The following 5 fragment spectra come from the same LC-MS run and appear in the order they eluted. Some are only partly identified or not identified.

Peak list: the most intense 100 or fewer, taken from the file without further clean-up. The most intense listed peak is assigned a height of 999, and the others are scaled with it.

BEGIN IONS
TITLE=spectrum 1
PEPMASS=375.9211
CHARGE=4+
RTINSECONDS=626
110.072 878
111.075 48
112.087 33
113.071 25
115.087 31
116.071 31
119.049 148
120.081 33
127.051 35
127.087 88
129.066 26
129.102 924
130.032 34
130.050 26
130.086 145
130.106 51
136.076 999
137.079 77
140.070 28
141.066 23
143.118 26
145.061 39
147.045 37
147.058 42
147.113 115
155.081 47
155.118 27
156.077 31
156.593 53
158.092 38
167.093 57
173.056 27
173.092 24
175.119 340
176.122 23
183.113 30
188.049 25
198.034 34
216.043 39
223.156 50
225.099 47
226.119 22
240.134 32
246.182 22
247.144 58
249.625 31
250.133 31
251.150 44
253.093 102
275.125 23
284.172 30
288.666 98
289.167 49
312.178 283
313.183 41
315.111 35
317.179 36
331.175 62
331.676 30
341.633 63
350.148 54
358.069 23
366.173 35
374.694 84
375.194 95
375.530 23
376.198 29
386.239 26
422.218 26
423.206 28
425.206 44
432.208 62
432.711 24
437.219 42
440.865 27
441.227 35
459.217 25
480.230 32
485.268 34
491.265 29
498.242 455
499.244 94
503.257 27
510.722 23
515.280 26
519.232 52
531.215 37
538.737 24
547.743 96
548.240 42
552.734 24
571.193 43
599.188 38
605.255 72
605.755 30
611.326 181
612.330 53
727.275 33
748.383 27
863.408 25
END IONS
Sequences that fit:
1. YKDGC(+71.04)DHIGEHR - fairly confident
Formula: C62H93N21O21S
Marked peaks: Imm-H 110.072, Imm-H isotope 111.075, Imm-R-NH3 112.087, Imm-Y 136.076, Imm-Y isotope 137.079, internal DG-CO 145.061, y2²⁺ 156.593, y1-NH3 158.092, internal DG 173.056, y1 175.119, y1 isotope 176.122, internal HI-CO 223.156, internal DH-CO 225.099, y4²⁺ 249.625, y6³⁺ 250.133, internal HI 251.150, internal DH 253.093, y2 312.178, y2 isotope 313.183, y3-H2O 423.206, y7²⁺ 432.208, y7²⁺ isotope 432.711, y4-H2O 480.230, y4 498.242, y4 isotope 499.244, y8-NH3²⁺ 510.722, y8²⁺ 519.232, y9-H2O²⁺ 538.737, y9²⁺ 547.743, y9²⁺ isotope 548.240, y10²⁺ 605.255, y10²⁺ isotope 605.755, y5 611.326, y5 isotope 612.330, y6 748.383, y7 863.408

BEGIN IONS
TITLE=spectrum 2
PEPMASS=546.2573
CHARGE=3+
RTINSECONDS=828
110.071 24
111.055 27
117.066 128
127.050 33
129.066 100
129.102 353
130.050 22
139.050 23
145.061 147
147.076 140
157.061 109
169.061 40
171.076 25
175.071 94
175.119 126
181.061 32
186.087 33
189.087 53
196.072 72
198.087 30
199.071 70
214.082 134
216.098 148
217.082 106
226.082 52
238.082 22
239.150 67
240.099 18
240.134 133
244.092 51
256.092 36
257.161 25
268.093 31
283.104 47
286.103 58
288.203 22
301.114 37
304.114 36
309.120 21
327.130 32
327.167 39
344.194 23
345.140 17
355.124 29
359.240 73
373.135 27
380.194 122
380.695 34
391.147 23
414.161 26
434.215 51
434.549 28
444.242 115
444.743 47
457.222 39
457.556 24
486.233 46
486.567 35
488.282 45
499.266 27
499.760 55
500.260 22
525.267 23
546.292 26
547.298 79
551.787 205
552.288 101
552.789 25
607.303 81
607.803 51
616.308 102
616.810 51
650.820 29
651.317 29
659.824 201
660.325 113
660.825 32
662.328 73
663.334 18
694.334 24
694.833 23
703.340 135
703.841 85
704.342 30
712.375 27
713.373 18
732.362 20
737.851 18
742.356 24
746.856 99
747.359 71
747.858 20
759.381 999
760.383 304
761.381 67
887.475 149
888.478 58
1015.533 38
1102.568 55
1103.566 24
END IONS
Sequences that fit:
1. GSSSSESQKPC(+71.04)EALR - fairly confident
Formula: C64H109N21O27S
Marked peaks: a2 117.066, b2-H2O 127.050, b2 145.061, internal SS-CO 147.076, internal SS-H2O 157.061, internal SS 175.071, y1 175.119, internal SE-CO 189.087, internal SQ-H2O 198.087, internal SE-H2O 199.071, b3-H2O 214.082, internal SQ 216.098, internal SE 217.082, internal QK 257.161, internal SSE-H2O 286.103, y2 288.203, b4-H2O 301.114, internal SSE 304.114, internal ESQ-H2O 327.130, internal SQK 344.194, internal ESQ 345.140, y3 359.240, y6²⁺ 380.194, y6²⁺ isotope 380.695, internal SSSE 391.147, y7²⁺ 444.242, y7²⁺ isotope 444.743, y4 488.282, y8-H2O²⁺ 499.266, y8-NH3²⁺ 499.760, y8-NH3²⁺ isotope 500.260, y9²⁺ 551.787, y9²⁺ isotope 552.288, y9²⁺ 2nd isotope 552.789, y10-H2O²⁺ 607.303, y10-H2O²⁺ isotope 607.803, y10²⁺ 616.308, y10²⁺ isotope 616.810, y11-H2O²⁺ 650.820, y11-NH3²⁺ 651.317, y11²⁺ 659.824, y11²⁺ isotope 660.325, y11²⁺ 2nd isotope 660.825, y5 662.328, y5 isotope 663.334, y12-H2O²⁺ 694.334, y12-H2O²⁺ isotope 694.833, y12²⁺ 703.340, y12²⁺ isotope 703.841, y12²⁺ 2nd isotope 704.342, y13-H2O²⁺ 737.851, y6-NH3 742.356, y13²⁺ 746.856, y13²⁺ isotope 747.359, y13²⁺ 2nd isotope 747.858, y6 759.381, y6 isotope 760.383, y6 2nd isotope 761.381, y7 887.475, y7 isotope 888.478, y8 1015.533, y9 1102.568, y9 isotope 1103.566

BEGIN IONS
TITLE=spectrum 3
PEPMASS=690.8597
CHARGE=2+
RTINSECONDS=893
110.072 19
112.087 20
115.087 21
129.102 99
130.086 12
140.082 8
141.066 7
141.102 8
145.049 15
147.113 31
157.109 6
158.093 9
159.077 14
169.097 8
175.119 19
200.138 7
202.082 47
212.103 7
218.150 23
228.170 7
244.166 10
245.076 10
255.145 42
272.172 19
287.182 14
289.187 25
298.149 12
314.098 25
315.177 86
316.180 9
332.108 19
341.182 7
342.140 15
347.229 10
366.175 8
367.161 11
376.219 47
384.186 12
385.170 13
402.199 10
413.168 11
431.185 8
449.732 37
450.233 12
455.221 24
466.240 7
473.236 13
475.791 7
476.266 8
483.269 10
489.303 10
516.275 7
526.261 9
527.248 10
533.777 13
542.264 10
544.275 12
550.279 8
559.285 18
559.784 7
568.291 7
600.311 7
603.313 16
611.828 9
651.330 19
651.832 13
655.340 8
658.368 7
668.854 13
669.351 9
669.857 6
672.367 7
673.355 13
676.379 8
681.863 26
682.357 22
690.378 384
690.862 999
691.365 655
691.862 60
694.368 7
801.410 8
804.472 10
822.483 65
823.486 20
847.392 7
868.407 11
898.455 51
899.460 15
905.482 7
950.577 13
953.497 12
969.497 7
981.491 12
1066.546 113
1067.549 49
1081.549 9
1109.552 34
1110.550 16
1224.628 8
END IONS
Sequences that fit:
1. GTRPAPGGC(+71.04)IQPR - leaning
Marked peaks: Imm-R-NH3 112.087, b2-H2O 141.066, y1-H2O 157.109, y1-NH3 158.093, b2 159.077, y1 175.119, internal PGG 212.103, y2-NH3 255.145, y2 272.172, a3 287.182, b3-NH3 298.149, b3 315.177, b3 isotope 316.180, y8²⁺ 449.732, y8²⁺ isotope 450.233, b5-NH3 466.240, b5 483.269, y10²⁺ 533.777, y11-NH3²⁺ 603.313, y11²⁺ 611.828, p-H2O²⁺ 681.863, p²⁺ 690.862, p²⁺ isotope 691.365, p²⁺ 2nd isotope 691.862, b8 694.368, y7 801.410, b9 868.407, y8 898.455, y8 isotope 899.460, a10 953.497, y9 969.497, b10 981.491, y10 1066.546, y10 isotope 1067.549, b11 1109.552, b11 isotope 1110.550

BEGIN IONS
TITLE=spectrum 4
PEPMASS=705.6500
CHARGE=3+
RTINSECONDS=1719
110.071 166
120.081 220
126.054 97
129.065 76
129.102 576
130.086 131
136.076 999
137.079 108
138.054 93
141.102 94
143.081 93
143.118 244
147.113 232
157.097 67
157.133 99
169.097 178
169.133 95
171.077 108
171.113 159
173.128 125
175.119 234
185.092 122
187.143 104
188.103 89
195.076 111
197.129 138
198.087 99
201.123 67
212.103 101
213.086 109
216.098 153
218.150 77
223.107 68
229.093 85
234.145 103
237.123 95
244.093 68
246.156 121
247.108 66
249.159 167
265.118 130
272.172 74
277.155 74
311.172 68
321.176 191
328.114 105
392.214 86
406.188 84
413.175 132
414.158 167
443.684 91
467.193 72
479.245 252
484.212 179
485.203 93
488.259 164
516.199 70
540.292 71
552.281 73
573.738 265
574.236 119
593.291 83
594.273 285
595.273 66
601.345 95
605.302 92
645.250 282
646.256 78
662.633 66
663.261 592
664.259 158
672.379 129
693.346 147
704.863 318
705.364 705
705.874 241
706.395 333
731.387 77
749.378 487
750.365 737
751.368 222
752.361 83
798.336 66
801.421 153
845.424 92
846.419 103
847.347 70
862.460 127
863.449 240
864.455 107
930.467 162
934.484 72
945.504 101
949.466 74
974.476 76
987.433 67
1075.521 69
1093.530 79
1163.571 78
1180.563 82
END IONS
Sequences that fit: no confident match

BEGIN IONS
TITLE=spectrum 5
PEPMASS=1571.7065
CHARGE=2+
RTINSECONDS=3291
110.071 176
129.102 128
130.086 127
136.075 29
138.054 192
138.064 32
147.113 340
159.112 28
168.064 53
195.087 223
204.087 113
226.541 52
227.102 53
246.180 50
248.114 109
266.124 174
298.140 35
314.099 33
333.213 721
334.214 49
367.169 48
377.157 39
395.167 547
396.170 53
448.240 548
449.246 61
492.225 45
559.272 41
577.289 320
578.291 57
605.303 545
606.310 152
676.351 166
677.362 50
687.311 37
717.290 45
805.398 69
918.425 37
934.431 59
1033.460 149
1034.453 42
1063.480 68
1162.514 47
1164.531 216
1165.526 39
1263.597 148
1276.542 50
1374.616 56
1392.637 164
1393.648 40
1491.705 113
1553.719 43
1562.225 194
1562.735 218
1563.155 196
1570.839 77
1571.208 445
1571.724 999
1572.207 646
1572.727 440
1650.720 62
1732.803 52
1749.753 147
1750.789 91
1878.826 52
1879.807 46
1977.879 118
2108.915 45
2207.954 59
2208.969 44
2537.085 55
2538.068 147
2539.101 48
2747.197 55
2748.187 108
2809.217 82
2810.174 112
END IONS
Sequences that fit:
1. HGAEPLPSEDENC(+57.02)TLVEVTEEEVEN(+0.98)SVK isolated at M+1 - fairly confident
Formula: C130H205N33O55S
Marked peaks: Imm-H 110.071, y1-H2O 129.102, y1-NH3 130.086, y1 147.113, b2 195.087, internal EP 227.102, y2 246.180, b3-H2O 248.114, b3 266.124, internal AEP 298.140, y3 333.213, y3 isotope 334.214, a4 367.169, b4-H2O 377.157, b4 395.167, b4 isotope 396.170, y4 448.240, y4 isotope 449.246, b5 492.225, y5-H2O 559.272, y5 577.289, y5 isotope 578.291, b6 605.303, b6 isotope 606.310, y6 676.351, y7 805.398, b9 918.425, y8 934.431, b10 1033.460, y9 1063.480, b11 1162.514, y10 1164.531, y10 isotope 1165.526, y11 1263.597, b12 1276.542, y12-H2O 1374.616, y12 1392.637, y12 isotope 1393.648, y13 1491.705, p-H2O²⁺ 1562.225, p-H2O²⁺ isotope 1562.735, p²⁺ 1571.208, b15 1650.720, b16 1749.753, b17 1878.826, b18 1977.879, y18 2108.915, b20 2207.954, b20 isotope 2208.969, y22 2537.085, y22 isotope 2538.068, y24 2747.197, y24 isotope 2748.187, b25 2809.217

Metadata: The sample originates from Homo sapiens. Sample details: strain: HEK293T; material: cells; genotype: overexpression of Flag-CaMKK2; treatment: pull-down with bait Flag-CaMKK2; extract: anti-Flag immunoprecipitate. The digesting enzyme was trypsin. The peptide ions were fragmented by HCD; the mass spectrometer was Q Exactive.